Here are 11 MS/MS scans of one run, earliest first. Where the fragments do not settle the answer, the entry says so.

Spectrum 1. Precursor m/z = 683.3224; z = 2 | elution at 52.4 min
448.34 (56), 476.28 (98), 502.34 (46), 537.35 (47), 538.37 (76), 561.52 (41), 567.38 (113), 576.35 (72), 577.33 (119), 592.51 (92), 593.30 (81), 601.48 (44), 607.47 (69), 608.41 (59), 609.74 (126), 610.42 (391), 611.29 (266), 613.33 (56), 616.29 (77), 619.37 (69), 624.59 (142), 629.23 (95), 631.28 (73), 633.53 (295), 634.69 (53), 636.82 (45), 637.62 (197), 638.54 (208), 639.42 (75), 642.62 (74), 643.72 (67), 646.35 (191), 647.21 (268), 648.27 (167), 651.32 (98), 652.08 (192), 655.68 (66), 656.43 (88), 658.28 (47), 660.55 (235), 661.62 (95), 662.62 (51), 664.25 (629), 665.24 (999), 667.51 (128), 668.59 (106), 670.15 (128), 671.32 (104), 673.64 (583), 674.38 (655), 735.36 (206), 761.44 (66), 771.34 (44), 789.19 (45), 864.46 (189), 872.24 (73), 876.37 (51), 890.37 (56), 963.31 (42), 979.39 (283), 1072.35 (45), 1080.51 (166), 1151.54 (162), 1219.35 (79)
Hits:
1. VDATDESATSLEK | 99%
Identified fragments:
448.34 56 ?
476.28 98 y4
502.34 46 b5
537.35 47 ?
538.37 76 ?
561.52 41 ?
567.38 113 y11-18(2+)
576.35 72 y11(2+)
577.33 119 y5
592.51 92 ?
593.30 81 ?
601.48 44 ?
607.47 69 ?
608.41 59 ?
609.74 126 ?
610.42 391 ?
611.29 266 ?
613.33 56 b6-18
616.29 77 ?
619.37 69 ?
624.59 142 ?
629.23 95 ?
631.28 73 ?
633.53 295 ?
634.69 53 ?
636.82 45 ?
637.62 197 ?
638.54 208 ?
639.42 75 ?
642.62 74 ?
643.72 67 ?
646.35 191 ?
647.21 268 ?
648.27 167 ?
651.32 98 ?
652.08 192 ?
655.68 66 ?
656.43 88 ?
658.28 47 ?
660.55 235 ?
661.62 95 ?
662.62 51 ?
664.25 629 ?
665.24 999 ?
667.51 128 ?
668.59 106 ?
670.15 128 ?
671.32 104 ?
673.64 583 ?
674.38 655 prec-18(2+)
735.36 206 y7
761.44 66 ?
771.34 44 b8-18
789.19 45 b8
864.46 189 y8
872.24 73 ?
876.37 51 ?
890.37 56 b9
963.31 42 ?
979.39 283 y9
1072.35 45 ?
1080.51 166 y10
1151.54 162 y11
1219.35 79 ?

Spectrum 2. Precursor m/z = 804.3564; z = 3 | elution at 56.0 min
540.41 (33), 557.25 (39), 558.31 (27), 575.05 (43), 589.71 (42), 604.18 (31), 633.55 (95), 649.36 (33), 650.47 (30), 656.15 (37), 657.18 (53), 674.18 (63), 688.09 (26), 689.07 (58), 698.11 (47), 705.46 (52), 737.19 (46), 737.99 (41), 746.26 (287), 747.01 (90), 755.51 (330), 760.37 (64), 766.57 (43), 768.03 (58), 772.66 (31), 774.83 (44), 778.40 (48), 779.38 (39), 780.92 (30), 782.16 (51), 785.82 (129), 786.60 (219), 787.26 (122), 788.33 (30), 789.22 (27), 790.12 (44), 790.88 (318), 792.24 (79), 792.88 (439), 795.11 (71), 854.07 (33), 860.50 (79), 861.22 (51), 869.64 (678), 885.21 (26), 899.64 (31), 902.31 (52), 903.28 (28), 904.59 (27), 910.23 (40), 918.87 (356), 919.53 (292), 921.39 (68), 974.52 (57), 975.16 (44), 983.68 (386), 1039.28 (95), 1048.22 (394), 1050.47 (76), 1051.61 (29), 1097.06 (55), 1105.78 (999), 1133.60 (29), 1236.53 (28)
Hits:
1. SNDEEVEVDESKEESTNTIEK | 99%
Identified fragments:
540.41 33 ?
557.25 39 ?
558.31 27 ?
575.05 43 b5
589.71 42 y10(2+)
604.18 31 ?
633.55 95 y11(2+)
649.36 33 ?
650.47 30 ?
656.15 37 ?
657.18 53 b6-17
674.18 63 b6
688.09 26 ?
689.07 58 ?
698.11 47 ?
705.46 52 ?
737.19 46 ?
737.99 41 ?
746.26 287 b13(2+) or y13-18(2+)
747.01 90 y13-17(2+)
755.51 330 y13(2+)
760.37 64 ?
766.57 43 ?
768.03 58 ?
772.66 31 ?
774.83 44 ?
778.40 48 ?
779.38 39 ?
780.92 30 ?
782.16 51 ?
785.82 129 ?
786.60 219 ?
787.26 122 ?
788.33 30 ?
789.22 27 ?
790.12 44 ?
790.88 318 ?
792.24 79 ?
792.88 439 ?
795.11 71 ?
854.07 33 ?
860.50 79 ?
861.22 51 ?
869.64 678 y15(2+)
885.21 26 ?
899.64 31 ?
902.31 52 b8
903.28 28 b8 isotope
904.59 27 ?
910.23 40 ?
918.87 356 y16(2+)
919.53 292 ?
921.39 68 y8
974.52 57 ?
975.16 44 ?
983.68 386 y17(2+)
1039.28 95 y18-18(2+) or y18-17(2+)
1048.22 394 y18(2+)
1050.47 76 y9
1051.61 29 y9 isotope
1097.06 55 ?
1105.78 999 y19(2+)
1133.60 29 ?
1236.53 28 ?

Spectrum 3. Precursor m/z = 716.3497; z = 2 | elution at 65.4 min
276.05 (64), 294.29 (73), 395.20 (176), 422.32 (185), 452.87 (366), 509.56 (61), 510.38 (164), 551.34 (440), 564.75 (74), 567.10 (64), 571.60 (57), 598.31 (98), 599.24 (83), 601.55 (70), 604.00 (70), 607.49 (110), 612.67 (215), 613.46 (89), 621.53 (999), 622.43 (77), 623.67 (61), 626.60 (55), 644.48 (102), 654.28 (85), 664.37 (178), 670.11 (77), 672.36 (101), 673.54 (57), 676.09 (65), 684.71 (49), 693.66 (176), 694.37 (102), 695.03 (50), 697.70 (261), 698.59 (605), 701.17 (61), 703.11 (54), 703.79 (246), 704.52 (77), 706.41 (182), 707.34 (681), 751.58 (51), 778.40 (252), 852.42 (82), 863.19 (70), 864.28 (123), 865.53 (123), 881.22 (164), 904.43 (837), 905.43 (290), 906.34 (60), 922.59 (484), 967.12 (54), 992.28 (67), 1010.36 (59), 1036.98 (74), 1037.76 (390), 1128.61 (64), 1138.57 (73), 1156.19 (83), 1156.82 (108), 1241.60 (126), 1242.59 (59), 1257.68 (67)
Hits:
1. GHVSSVNSIDFNR | 45%
Identified fragments:
276.05 64 b3-18
294.29 73 b3
395.20 176 ?
422.32 185 ?
452.87 366 ?
509.56 61 ?
510.38 164 ?
551.34 440 y4
564.75 74 ?
567.10 64 ?
571.60 57 ?
598.31 98 ?
599.24 83 ?
601.55 70 ?
604.00 70 ?
607.49 110 ?
612.67 215 ?
613.46 89 ?
621.53 999 ?
622.43 77 ?
623.67 61 ?
626.60 55 ?
644.48 102 ?
654.28 85 ?
664.37 178 y5
670.11 77 ?
672.36 101 ?
673.54 57 ?
676.09 65 ?
684.71 49 ?
693.66 176 ?
694.37 102 ?
695.03 50 ?
697.70 261 ?
698.59 605 ?
701.17 61 ?
703.11 54 ?
703.79 246 ?
704.52 77 ?
706.41 182 ?
707.34 681 prec-18(2+)
751.58 51 ?
778.40 252 ?
852.42 82 ?
863.19 70 ?
864.28 123 ?
865.53 123 y7
881.22 164 ?
904.43 837 ?
905.43 290 ?
906.34 60 ?
922.59 484 ?
967.12 54 ?
992.28 67 ?
1010.36 59 ?
1036.98 74 ?
1037.76 390 ?
1128.61 64 ?
1138.57 73 y10
1156.19 83 ?
1156.82 108 ?
1241.60 126 ?
1242.59 59 ?
1257.68 67 b12

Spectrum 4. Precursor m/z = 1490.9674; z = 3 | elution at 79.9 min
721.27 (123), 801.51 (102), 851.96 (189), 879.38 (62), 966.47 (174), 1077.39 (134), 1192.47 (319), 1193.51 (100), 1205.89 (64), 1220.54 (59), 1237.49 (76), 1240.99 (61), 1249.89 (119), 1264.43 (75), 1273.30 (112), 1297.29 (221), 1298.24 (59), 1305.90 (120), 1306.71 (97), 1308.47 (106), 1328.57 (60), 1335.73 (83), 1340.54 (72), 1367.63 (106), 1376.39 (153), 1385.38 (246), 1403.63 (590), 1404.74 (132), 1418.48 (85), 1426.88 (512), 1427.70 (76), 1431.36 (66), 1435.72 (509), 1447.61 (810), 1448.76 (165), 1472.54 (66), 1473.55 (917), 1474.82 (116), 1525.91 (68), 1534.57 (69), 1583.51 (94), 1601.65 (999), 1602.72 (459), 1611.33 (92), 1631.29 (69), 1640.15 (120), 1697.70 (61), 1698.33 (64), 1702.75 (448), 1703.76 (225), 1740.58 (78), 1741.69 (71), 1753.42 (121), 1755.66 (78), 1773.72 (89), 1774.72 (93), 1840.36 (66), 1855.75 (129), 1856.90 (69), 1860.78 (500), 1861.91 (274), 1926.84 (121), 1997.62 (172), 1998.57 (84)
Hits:
1. KNQQNYWDEEFEEDAAQNEEISATPTPNPESSAGADDTSR | 99%
Identified fragments:
721.27 123 y7
801.51 102 y16(2+)
851.96 189 y17(2+)
879.38 62 y9
966.47 174 y10
1077.39 134 b8 or y11-18
1192.47 319 y12
1193.51 100 y12 isotope
1205.89 64 ?
1220.54 59 ?
1237.49 76 y24(2+)
1240.99 61 ?
1249.89 119 b20(2+)
1264.43 75 ?
1273.30 112 y25(2+)
1297.29 221 b21-18(2+)
1298.24 59 ?
1305.90 120 b21(2+)
1306.71 97 ?
1308.47 106 y26(2+)
1328.57 60 ?
1335.73 83 ?
1340.54 72 b22-18(2+)
1367.63 106 ?
1376.39 153 ?
1385.38 246 b23(2+)
1403.63 590 y14
1404.74 132 y14 isotope
1418.48 85 ?
1426.88 512 ?
1427.70 76 ?
1431.36 66 ?
1435.72 509 b24(2+)
1447.61 810 ?
1448.76 165 ?
1472.54 66 ?
1473.55 917 ?
1474.82 116 ?
1525.91 68 ?
1534.57 69 b26(2+)
1583.51 94 ?
1601.65 999 y16
1602.72 459 y16 isotope
1611.33 92 ?
1631.29 69 b28-18(2+)
1640.15 120 b28(2+)
1697.70 61 y32(2+)
1698.33 64 ?
1702.75 448 y17
1703.76 225 y17 isotope
1740.58 78 b13
1741.69 71 b13 isotope
1753.42 121 b30(2+)
1755.66 78 ?
1773.72 89 y18
1774.72 93 y18 isotope
1840.36 66 b32(2+)
1855.75 129 b14
1856.90 69 b14 isotope
1860.78 500 y19
1861.91 274 y19 isotope
1926.84 121 b15
1997.62 172 ?
1998.57 84 ?

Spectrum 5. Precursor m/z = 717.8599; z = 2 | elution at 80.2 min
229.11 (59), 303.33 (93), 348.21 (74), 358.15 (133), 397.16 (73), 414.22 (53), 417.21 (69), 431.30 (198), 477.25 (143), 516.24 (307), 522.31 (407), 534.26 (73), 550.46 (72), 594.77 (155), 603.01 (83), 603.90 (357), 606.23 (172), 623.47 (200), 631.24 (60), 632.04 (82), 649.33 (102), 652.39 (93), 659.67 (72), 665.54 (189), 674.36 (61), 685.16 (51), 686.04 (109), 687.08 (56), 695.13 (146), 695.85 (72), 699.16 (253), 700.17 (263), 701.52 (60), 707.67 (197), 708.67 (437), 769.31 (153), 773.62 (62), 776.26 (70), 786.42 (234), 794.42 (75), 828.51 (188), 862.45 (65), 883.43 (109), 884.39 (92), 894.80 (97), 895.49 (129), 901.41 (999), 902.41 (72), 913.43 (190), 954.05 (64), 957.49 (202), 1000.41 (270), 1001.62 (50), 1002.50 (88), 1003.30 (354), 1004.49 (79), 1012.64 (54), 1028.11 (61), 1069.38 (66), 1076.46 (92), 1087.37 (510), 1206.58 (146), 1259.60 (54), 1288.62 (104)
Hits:
1. DLEEALDSMRKK | 60%
Identified fragments:
229.11 59 b2
303.33 93 ?
348.21 74 ?
358.15 133 b3
397.16 73 ?
414.22 53 y3-17
417.21 69 ?
431.30 198 y3
477.25 143 ?
516.24 307 ?
522.31 407 ?
534.26 73 ?
550.46 72 ?
594.77 155 ?
603.01 83 ?
603.90 357 y10(2+)
606.23 172 ?
623.47 200 ?
631.24 60 y5-18
632.04 82 ?
649.33 102 y5
652.39 93 ?
659.67 72 ?
665.54 189 ?
674.36 61 ?
685.16 51 ?
686.04 109 ?
687.08 56 ?
695.13 146 ?
695.85 72 ?
699.16 253 ?
700.17 263 ?
701.52 60 ?
707.67 197 ?
708.67 437 prec-18(2+)
769.31 153 ?
773.62 62 ?
776.26 70 ?
786.42 234 b7
794.42 75 ?
828.51 188 ?
862.45 65 ?
883.43 109 ?
884.39 92 ?
894.80 97 ?
895.49 129 ?
901.41 999 ?
902.41 72 ?
913.43 190 ?
954.05 64 ?
957.49 202 ?
1000.41 270 ?
1001.62 50 ?
1002.50 88 ?
1003.30 354 ?
1004.49 79 ?
1012.64 54 ?
1028.11 61 ?
1069.38 66 ?
1076.46 92 ?
1087.37 510 ?
1206.58 146 y10
1259.60 54 ?
1288.62 104 b11

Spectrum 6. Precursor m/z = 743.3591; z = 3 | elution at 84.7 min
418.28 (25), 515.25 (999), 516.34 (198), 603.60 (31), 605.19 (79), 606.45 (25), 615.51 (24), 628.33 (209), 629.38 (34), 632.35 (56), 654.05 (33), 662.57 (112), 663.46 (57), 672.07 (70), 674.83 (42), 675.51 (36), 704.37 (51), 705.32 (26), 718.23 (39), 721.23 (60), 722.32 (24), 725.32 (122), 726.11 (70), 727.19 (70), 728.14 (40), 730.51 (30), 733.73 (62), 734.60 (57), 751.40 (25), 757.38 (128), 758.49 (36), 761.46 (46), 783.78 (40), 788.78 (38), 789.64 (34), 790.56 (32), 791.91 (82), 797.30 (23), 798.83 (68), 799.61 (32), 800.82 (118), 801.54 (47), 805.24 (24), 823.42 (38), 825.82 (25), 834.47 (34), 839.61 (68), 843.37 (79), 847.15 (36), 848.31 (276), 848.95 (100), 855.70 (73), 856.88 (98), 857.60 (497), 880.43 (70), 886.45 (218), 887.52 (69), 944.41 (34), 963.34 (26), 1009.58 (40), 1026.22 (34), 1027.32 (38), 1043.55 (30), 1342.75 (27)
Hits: unidentified

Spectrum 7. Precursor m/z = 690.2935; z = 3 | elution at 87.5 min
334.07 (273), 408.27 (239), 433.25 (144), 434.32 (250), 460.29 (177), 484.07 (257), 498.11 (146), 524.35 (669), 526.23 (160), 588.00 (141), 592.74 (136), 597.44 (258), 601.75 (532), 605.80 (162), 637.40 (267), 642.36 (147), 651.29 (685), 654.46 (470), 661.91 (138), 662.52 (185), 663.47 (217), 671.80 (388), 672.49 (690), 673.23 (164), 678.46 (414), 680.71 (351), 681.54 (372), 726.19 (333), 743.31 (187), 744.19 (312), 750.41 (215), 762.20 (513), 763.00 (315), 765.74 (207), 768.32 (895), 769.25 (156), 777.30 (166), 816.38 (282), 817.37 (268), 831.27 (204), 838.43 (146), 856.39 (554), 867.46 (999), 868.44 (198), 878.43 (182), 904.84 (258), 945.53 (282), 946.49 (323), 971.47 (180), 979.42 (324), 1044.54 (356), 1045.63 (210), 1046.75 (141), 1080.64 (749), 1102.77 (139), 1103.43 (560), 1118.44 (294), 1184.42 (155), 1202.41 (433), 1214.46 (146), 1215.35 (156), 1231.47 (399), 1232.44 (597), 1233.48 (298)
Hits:
1. EQEEEVDDEVVNDMFGGK | 90%
Identified fragments:
334.07 273 ?
408.27 239 y4
433.25 144 ?
434.32 250 y8(2+)
460.29 177 ?
484.07 257 y9(2+)
498.11 146 b4-18
524.35 669 ?
526.23 160 ?
588.00 141 ?
592.74 136 b10-18(2+)
597.44 258 ?
601.75 532 b10(2+)
605.80 162 y11(2+)
637.40 267 ?
642.36 147 b11-18(2+)
651.29 685 b11(2+)
654.46 470 y6
661.91 138 ?
662.52 185 ?
663.47 217 y12(2+)
671.80 388 ?
672.49 690 ?
673.23 164 ?
678.46 414 ?
680.71 351 ?
681.54 372 ?
726.19 333 ?
743.31 187 ?
744.19 312 b6
750.41 215 y7-18
762.20 513 ?
763.00 315 ?
765.74 207 b13(2+)
768.32 895 y7
769.25 156 y7 isotope
777.30 166 y14(2+)
816.38 282 ?
817.37 268 ?
831.27 204 b14(2+) or a7
838.43 146 ?
856.39 554 ?
867.46 999 y8
868.44 198 y8 isotope
878.43 182 ?
904.84 258 b15(2+)
945.53 282 ?
946.49 323 ?
971.47 180 ?
979.42 324 ?
1044.54 356 ?
1045.63 210 ?
1046.75 141 ?
1080.64 749 ?
1102.77 139 ?
1103.43 560 b9
1118.44 294 ?
1184.42 155 b10-18
1202.41 433 b10
1214.46 146 ?
1215.35 156 ?
1231.47 399 ?
1232.44 597 ?
1233.48 298 ?

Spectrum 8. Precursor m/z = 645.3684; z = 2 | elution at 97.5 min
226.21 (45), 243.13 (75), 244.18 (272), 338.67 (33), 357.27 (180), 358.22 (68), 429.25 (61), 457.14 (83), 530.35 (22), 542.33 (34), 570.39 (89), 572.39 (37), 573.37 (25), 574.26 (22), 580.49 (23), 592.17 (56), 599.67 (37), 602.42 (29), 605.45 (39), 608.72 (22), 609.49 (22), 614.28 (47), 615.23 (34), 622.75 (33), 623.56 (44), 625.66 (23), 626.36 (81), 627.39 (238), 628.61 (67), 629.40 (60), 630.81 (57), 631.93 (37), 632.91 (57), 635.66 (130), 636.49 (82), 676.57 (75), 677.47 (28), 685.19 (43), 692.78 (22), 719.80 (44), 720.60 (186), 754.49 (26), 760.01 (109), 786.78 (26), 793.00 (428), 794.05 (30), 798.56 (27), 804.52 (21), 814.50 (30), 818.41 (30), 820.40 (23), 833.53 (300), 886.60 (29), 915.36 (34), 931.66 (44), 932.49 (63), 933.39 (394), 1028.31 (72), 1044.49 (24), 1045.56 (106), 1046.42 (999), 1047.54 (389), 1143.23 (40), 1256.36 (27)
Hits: unidentified

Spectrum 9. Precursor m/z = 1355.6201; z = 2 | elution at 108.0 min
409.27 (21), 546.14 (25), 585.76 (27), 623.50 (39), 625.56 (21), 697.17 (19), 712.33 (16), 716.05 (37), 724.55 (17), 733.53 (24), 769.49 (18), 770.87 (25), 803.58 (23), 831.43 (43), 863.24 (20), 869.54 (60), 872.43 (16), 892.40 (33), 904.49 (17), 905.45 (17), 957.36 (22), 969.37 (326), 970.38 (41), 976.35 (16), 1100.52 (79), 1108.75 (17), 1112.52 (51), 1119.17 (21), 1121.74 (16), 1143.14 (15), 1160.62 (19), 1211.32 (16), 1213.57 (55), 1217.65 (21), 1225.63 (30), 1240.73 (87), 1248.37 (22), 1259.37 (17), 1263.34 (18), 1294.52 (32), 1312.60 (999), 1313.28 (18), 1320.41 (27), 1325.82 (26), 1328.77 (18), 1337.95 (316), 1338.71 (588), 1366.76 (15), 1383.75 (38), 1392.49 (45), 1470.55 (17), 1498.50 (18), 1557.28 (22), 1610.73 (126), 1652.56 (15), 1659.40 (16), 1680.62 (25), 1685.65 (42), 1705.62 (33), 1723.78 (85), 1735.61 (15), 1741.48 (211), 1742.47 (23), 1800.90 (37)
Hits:
1. GDLGGFYTVDQSSGILMPFYDEGNK | 90%
Identified fragments:
409.27 21 ?
546.14 25 ?
585.76 27 ?
623.50 39 ?
625.56 21 ?
697.17 19 ?
712.33 16 ?
716.05 37 ?
724.55 17 ?
733.53 24 ?
769.49 18 ?
770.87 25 ?
803.58 23 ?
831.43 43 ?
863.24 20 ?
869.54 60 ?
872.43 16 y7
892.40 33 b9-18
904.49 17 ?
905.45 17 ?
957.36 22 ?
969.37 326 y8
970.38 41 y8 isotope
976.35 16 ?
1100.52 79 y9
1108.75 17 ?
1112.52 51 ?
1119.17 21 ?
1121.74 16 ?
1143.14 15 ?
1160.62 19 ?
1211.32 16 ?
1213.57 55 y10
1217.65 21 ?
1225.63 30 ?
1240.73 87 b12
1248.37 22 ?
1259.37 17 ?
1263.34 18 ?
1294.52 32 ?
1312.60 999 ?
1313.28 18 ?
1320.41 27 ?
1325.82 26 ?
1328.77 18 ?
1337.95 316 ?
1338.71 588 ?
1366.76 15 ?
1383.75 38 y12
1392.49 45 ?
1470.55 17 ?
1498.50 18 ?
1557.28 22 ?
1610.73 126 b16
1652.56 15 ?
1659.40 16 ?
1680.62 25 ?
1685.65 42 y15
1705.62 33 ?
1723.78 85 b17-18
1735.61 15 ?
1741.48 211 b17
1742.47 23 b17 isotope
1800.90 37 y16

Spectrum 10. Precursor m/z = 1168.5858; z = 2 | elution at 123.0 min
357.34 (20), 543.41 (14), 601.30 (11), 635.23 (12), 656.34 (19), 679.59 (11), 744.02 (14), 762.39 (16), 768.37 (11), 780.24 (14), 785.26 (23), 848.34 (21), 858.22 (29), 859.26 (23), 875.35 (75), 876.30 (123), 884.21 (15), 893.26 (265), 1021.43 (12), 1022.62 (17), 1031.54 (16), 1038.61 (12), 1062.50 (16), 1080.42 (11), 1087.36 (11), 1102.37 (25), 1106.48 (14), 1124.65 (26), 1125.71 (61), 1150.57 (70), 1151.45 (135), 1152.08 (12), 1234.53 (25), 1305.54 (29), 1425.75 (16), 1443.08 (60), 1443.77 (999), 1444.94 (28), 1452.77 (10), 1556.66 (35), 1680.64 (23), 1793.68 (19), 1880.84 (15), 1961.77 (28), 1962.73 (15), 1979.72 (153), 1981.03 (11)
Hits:
1. DFNC(cam)DQIPPFAFEVLSVPLK | 99%
Identified fragments:
357.34 20 ?
543.41 14 ?
601.30 11 ?
635.23 12 ?
656.34 19 y6
679.59 11 ?
744.02 14 ?
762.39 16 ?
768.37 11 ?
780.24 14 ?
785.26 23 ?
848.34 21 ?
858.22 29 ?
859.26 23 ?
875.35 75 b7-18
876.30 123 b7-17
884.21 15 ?
893.26 265 b7
1021.43 12 ?
1022.62 17 ?
1031.54 16 y9
1038.61 12 ?
1062.50 16 ?
1080.42 11 ?
1087.36 11 ?
1102.37 25 ?
1106.48 14 ?
1124.65 26 ?
1125.71 61 ?
1150.57 70 ?
1151.45 135 ?
1152.08 12 ?
1234.53 25 b10
1305.54 29 b11
1425.75 16 ?
1443.08 60 ?
1443.77 999 y13
1444.94 28 y13 isotope
1452.77 10 ?
1556.66 35 y14
1680.64 23 b14
1793.68 19 ?
1880.84 15 b16
1961.77 28 b17-18
1962.73 15 ?
1979.72 153 b17
1981.03 11 ?

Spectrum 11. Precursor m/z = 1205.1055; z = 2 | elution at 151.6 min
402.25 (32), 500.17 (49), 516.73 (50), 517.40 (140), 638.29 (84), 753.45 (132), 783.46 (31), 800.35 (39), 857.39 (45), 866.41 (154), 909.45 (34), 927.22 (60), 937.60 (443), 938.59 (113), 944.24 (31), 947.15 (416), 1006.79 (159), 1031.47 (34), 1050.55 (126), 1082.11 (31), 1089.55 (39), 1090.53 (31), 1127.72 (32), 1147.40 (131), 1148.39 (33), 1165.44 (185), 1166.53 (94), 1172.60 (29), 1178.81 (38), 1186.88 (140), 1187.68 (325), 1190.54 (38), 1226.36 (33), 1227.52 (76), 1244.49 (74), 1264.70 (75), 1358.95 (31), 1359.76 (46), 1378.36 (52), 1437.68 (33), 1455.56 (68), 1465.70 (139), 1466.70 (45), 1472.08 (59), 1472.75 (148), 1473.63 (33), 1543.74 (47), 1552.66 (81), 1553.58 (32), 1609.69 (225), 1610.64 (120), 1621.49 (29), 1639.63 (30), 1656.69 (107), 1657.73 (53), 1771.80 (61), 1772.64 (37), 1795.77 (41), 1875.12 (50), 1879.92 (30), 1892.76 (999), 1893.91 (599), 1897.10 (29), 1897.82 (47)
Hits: no reliable match

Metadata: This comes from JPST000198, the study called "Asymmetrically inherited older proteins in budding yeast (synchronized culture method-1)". The specimen is from Saccharomyces cerevisiae. Recorded for this sample: material: daughter cells; treatment: alpha-factor synchronization; time: one cell cycle after G1 release; fraction: fraction 1. Cleaved with trypsin. Tandem mass spectra were obtained on LTQ Orbitrap. Fragment masses are of low resolution, good to about 0.5 m/z.